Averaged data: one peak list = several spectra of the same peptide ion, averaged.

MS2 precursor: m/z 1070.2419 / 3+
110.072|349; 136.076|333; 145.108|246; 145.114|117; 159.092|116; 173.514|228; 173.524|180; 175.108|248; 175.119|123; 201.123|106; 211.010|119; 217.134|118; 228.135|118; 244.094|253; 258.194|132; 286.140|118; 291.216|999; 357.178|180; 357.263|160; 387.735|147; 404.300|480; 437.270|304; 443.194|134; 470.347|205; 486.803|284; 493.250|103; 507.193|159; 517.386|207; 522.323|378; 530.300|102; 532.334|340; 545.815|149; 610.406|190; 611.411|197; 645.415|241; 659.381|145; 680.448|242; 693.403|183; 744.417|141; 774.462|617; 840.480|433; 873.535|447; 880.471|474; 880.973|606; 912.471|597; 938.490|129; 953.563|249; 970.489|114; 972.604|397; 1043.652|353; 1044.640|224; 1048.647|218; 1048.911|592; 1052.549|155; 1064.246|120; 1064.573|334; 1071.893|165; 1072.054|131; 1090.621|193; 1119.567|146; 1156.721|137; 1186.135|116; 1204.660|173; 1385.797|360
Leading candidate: (+144.10)-K(+144.10)DIEVVAINDPFM(+15.99)DLNHLC(+57.02)YLLK(+144.10)
Probability: 99%
Modifications: an iTRAQ 4-plex tag on the N-terminus, an iTRAQ 4-plex tag on K1, oxidation on M13, carbamidomethylation on C19 and an iTRAQ 4-plex tag on K23
Molecular formula: C137[13C]9H234N33[15N]3O40S2
Cleavages seen: 17 of 22
Residues whose order the peaks leave open: K1-D2, N9-D10, P11-D14
Peak identities:
110.072|349 immonium H; 136.076|333 immonium Y; 145.108|246 whole tag; 145.114|117 ?; 159.092|116 ?; 173.514|228 ?; 173.524|180 ?; 175.108|248 ?; 175.119|123 ?; 201.123|106 ?; 211.010|119 ?; 217.134|118 ?; 228.135|118 int. IN; 244.094|253 ?; 258.194|132 ?; 286.140|118 ?; 291.216|999 y1+; 357.178|180 ?; 357.263|160 ?; 387.735|147 b4++; 404.300|480 y2+; 437.270|304 b5++; 443.194|134 ?; 470.347|205 ?; 486.803|284 b6++; 493.250|103 ?; 507.193|159 int. DPFM(+15.99); 517.386|207 y3+; 522.323|378 b7++; 530.300|102 ?; 532.334|340 b2+; 545.815|149 y7++; 610.406|190 ?; 611.411|197 ?; 645.415|241 b3+; 659.381|145 y9++; 680.448|242 y4+; 693.403|183 b10++; 744.417|141 ?; 774.462|617 b4+; 840.480|433 y5+; 873.535|447 b5+; 880.471|474 b13-NH3++; 880.973|606 b13-NH3++ M+1; 912.471|597 y13++; 938.490|129 ?; 953.563|249 y6+; 970.489|114 ?; 972.604|397 b6+; 1043.652|353 ?; 1044.640|224 ?; 1048.647|218 ?; 1048.911|592 p-CH4SO+++; 1052.549|155 ?; 1064.246|120 p-H2O+++; 1064.573|334 p-NH3+++; 1071.893|165 ?; 1072.054|131 ?; 1090.621|193 y7+; 1119.567|146 ?; 1156.721|137 b8+; 1186.135|116 ?; 1204.660|173 y8+; 1385.797|360 b10+

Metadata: The sample material stems from Plasmodium falciparum. Ions fragmented via HCD.